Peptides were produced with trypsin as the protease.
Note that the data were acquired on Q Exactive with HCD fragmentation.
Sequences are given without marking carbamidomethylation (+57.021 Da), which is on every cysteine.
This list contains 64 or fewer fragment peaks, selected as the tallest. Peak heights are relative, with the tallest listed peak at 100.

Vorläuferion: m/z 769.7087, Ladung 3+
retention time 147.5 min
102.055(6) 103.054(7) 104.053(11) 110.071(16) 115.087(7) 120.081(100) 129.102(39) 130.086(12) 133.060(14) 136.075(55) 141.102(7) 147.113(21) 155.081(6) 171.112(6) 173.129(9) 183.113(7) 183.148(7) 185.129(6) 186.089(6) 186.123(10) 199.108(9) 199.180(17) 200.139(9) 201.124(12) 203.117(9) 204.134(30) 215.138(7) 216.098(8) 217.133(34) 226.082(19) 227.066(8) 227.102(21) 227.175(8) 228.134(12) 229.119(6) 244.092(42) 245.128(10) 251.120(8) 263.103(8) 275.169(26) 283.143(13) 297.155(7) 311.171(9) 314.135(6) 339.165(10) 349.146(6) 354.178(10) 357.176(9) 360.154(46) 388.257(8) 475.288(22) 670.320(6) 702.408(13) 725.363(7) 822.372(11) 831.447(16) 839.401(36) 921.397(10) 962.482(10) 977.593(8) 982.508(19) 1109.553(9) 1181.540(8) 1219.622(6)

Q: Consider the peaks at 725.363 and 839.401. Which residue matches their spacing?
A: Between the peaks lies a gap of 114.038, matching asparagine (N), for which the residue mass is 114.043.

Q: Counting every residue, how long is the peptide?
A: It contains 20 residues.

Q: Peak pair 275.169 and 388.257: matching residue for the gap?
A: Here the gap is 113.088, a match for leucine or isoleucine (L/I) with its residue mass of 113.084.

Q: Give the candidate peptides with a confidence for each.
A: KFYNATNPFDFMENISLAGK
Confidence: near certain

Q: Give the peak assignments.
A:
imm(F) 120.081
imm(Y) 136.075
internal PFD 360.154
internal EN 244.092
y1-H2O 129.102
b7 839.401
internal PF-CO 217.133
y2 204.134
y3 275.169
y5 475.288
y1 147.113
internal EN-H2O 226.082
y8 831.447
y7 702.408
internal IS 201.124
y1-NH3 130.086
internal NI 228.134
b7-NH3 822.372
imm(M) 104.053
b6-H2O(2+) 354.178
internal ENI-H2O 339.165
y9 962.482
internal PF 245.128
y2-H2O 186.123
internal ENI 357.176
y10 1109.553
internal IS-CO 173.129
internal NI-CO 200.139
internal TN 216.098
internal FD 263.103
y4 388.257
b10-NH3 1181.540
internal IS-H2O 183.113
b6 725.363
internal YNA 349.146
imm(E) 102.055
internal LA 185.129

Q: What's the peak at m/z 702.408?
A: The ion at m/z 702.408 is y7, corresponding to the last 7 residues (NISLAGK), charge 1+.

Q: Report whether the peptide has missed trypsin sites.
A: Missed cleavage count: 1; located after K1.

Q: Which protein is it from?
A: Ribonucleotide-diphosphate reductase subunit (DASC09_062210, A0AAV5QWD0, Saccharomycopsis crataegensis), residues 329 to 348.

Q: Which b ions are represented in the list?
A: b6 and b7.